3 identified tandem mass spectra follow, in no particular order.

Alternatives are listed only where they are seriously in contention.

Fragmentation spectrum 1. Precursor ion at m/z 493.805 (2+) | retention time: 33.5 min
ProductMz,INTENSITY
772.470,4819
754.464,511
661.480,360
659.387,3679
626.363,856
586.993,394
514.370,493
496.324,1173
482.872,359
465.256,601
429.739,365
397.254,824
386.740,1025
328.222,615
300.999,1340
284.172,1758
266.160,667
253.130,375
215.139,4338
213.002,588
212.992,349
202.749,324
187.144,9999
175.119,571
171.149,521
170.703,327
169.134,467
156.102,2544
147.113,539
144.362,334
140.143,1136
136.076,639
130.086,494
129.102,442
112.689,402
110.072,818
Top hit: TLIYVLHK, high
Neutral mass: 985.595 Da
Peak assignments: 110.072 [imm H], 129.102 [y1-18], 130.086 [y1-17], 136.076 [imm Y], 147.113 [y1], 187.144 [a2], 215.139 [b2], 266.160 [y2-18], 284.172 [y2], 328.222 [b3], 386.740 [y6^2], 397.254 [y3], 496.324 [y4], 659.387 [y5], 772.470 [y6]

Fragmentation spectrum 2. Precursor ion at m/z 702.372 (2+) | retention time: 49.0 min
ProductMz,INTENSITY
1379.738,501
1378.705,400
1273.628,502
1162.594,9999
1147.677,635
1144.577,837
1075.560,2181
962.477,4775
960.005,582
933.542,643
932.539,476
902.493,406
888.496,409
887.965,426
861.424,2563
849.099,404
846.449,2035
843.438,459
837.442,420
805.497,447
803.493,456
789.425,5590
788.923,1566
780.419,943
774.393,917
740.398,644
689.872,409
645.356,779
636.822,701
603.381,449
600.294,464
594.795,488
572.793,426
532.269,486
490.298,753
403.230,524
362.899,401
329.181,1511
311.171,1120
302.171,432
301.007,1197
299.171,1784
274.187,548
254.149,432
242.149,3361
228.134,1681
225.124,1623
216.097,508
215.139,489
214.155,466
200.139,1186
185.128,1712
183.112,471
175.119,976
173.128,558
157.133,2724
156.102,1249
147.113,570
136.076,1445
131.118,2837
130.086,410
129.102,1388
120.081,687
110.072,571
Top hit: LQSLTSELEEVR, high
Neutral mass: 1402.729 Da
Peak assignments: 175.119 [y1], 214.155 [a2], 215.139 [int LT], 216.097 [int QS], 225.124 [b2-17], 242.149 [b2], 274.187 [y2], 302.171 [int SLT], 311.171 [b3-18], 329.181 [b3], 403.230 [y3], 532.269 [y4], 572.793 [y10-18^2], 636.822 [y11-18^2], 645.356 [y5], 774.393 [y6], 861.424 [y7], 962.477 [y8], 1075.560 [y9], 1144.577 [y10-18], 1162.594 [y10], 1273.628 [y11-17]

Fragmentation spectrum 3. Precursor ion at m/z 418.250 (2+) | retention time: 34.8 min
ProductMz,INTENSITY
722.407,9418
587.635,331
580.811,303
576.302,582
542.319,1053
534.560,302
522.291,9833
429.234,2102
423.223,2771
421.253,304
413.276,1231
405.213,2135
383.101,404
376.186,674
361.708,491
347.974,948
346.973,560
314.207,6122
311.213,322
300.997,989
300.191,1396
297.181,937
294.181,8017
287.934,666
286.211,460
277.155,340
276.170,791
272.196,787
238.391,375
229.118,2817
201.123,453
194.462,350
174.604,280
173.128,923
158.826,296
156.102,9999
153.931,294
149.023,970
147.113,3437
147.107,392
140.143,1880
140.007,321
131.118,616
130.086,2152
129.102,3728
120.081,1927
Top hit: LVTVEFK, fairly high
Neutral mass: 834.485 Da
Peak assignments: 120.081 [imm F], 129.102 [y1-18], 130.086 [y1-17], 147.113 [y1], 173.128 [int VT-28], 201.123 [int VT], 229.118 [int VE], 276.170 [y2-18], 277.155 [y2-17], 286.211 [a3], 294.181 [y2], 300.191 [int VTV], 314.207 [b3], 361.708 [y6^2], 376.186 [int VEF], 405.213 [y3-18], 413.276 [b4], 423.223 [y3], 429.234 [int VTVE], 522.291 [y4], 542.319 [b5], 722.407 [y6]

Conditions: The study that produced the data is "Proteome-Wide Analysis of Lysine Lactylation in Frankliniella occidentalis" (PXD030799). Sample organism: Frankliniella sp. BIOUG14947-G11. Survey of lysine lactylation across the proteome of the western flower thrips, a vector of plant viruses. Whole thrips proteins were digested and lactylated peptides were enriched with an anti-lactyllysine antibody; there are no experimental groups. The digesting enzyme was trypsin. Fragmentation was carried out by HCD, with Q Exactive HF as the instrument.